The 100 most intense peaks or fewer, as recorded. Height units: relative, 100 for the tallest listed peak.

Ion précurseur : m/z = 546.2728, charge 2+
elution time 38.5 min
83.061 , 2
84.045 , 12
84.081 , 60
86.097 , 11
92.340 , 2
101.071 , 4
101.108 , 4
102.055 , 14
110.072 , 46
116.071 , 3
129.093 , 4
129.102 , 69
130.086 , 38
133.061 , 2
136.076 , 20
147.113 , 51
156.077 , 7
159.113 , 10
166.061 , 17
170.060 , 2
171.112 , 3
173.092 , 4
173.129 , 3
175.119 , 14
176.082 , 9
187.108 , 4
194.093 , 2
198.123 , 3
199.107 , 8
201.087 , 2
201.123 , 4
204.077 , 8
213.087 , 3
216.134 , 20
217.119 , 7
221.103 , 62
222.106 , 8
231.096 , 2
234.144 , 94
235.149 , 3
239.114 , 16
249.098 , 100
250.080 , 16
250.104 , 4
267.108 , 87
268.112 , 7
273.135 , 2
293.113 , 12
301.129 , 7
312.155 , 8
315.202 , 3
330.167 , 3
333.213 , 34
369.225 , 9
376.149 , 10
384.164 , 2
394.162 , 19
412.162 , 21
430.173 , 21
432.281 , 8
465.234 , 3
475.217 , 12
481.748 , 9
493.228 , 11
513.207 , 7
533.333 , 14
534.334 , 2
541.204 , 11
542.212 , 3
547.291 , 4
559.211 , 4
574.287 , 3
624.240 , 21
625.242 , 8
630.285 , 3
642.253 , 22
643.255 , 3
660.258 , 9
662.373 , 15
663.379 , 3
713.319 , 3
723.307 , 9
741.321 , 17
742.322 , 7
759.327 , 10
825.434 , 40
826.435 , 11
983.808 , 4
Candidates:
1. EHYETVVSK: firm
Precursor mass error: +1.4 ppm
Bonds covered: 8 of 8
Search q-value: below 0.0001
Order taken from the database: none
Peak identities: 84.045: immonium E-H2O, 84.081: immonium K-NH3, 101.108: immonium K, 102.055: a1, 110.072: immonium H, 129.102: y1-H2O, 130.086: y1-NH3, 136.076: immonium Y, 147.113: y1, 159.113: int(VS-CO), 173.129: int(TV-CO), 187.108: int(VS), 201.123: int(TV), 213.087: int(ET-H2O), 216.134: y2-H2O, 217.119: y2-NH3, 231.096: int(ET), 234.144: y2, 235.149: y2 iso1, 239.114: a2, 249.098: b2-H2O, 250.104: b2-H2O iso1, 267.108: b2, 268.112: b2 iso1, 273.135: int(HY-CO), 293.113: int(YE), 301.129: int(HY), 312.155: int(ETV-H2O), 315.202: y3-H2O, 330.167: int(ETV), 333.213: y3, 376.149: int(YET-H2O), 394.162: int(YET), 412.162: b3-H2O, 430.173: b3, 432.281: y4, 481.748: y8²⁺, 493.228: int(YETV), 533.333: y5, 534.334: y5 iso1, 541.204: b4-H2O, 559.211: b4, 642.253: b5-H2O, 643.255: b5-H2O iso1, 660.258: b5, 662.373: y6, 663.379: y6 iso1, 741.321: b6-H2O, 742.322: b6-H2O iso1, 759.327: b6, 825.434: y7, 826.435: y7 iso1

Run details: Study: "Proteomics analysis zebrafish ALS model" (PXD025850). Sample: Danio rerio. Conditions of this sample: material: whole larvae; time: 6 days post fertilization. The proteins were cleaved with trypsin. The instrument was Q Exactive.